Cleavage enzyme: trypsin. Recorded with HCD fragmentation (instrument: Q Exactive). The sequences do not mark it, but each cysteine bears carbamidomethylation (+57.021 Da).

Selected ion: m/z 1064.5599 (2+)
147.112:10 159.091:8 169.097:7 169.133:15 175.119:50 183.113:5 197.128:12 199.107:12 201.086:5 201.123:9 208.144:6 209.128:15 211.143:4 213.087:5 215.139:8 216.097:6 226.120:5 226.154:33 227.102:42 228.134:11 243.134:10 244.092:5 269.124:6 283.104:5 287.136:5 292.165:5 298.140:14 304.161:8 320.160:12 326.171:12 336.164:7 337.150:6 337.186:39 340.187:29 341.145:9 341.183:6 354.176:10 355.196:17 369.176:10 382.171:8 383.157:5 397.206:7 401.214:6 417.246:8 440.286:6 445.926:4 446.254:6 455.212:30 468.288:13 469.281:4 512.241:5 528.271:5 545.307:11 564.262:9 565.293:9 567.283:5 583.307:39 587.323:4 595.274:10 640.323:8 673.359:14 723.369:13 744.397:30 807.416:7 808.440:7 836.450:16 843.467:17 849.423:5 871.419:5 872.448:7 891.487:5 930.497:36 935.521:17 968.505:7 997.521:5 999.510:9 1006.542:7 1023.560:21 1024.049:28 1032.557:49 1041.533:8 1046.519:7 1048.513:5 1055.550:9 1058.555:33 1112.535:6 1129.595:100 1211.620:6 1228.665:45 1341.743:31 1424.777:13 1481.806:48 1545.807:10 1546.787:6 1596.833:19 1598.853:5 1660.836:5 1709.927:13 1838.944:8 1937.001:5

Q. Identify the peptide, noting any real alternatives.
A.
* KPELDGM[Oxidation]LVAQSVAQQLER (very strong)

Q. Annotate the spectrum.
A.
y1: 175.119
internal-PE-CO: 199.107
b2-H2O: 208.144
b2-NH3: 209.128
internal-EL-CO: 215.139
internal-QS: 216.097
b2: 226.154
internal-PE: 227.102
internal-EL: 243.134
y2-NH3: 287.136
y2: 304.161
b3-H2O: 337.186
internal-PEL: 340.187
b3: 355.196
y3: 417.246
a4: 440.286
internal-PELD: 455.212
b4: 468.288
y4-NH3: 528.271
y4: 545.307
y10 2+: 565.293
b5: 583.307
b6: 640.323
y5: 673.359
b7-CH4SO: 723.369
y6: 744.397
b8-CH4SO: 836.450
y7: 843.467
y8: 930.497
b9-CH4SO: 935.521
b18-H2O 2+: 968.505
b9: 999.510
p-CH4SO 2+: 1032.557
y9-NH3: 1041.533
p-H2O 2+: 1055.550
y9: 1058.555
y10: 1129.595
y11-NH3: 1211.620
y11: 1228.665
y12: 1341.743
y13-CH4SO: 1424.777
y14-CH4SO: 1481.806
y14: 1545.807
y15-CH4SO: 1596.833
y15: 1660.836

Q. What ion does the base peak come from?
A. What appears at m/z 1129.595 is y10, namely the last 10 residues (AQSVAQQLER), charge 1+.

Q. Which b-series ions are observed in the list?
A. b2, b3, b4, b5, b6 and b9.

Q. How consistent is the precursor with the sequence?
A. Error +2.7 ppm vs. calculated m/z 1064.5570.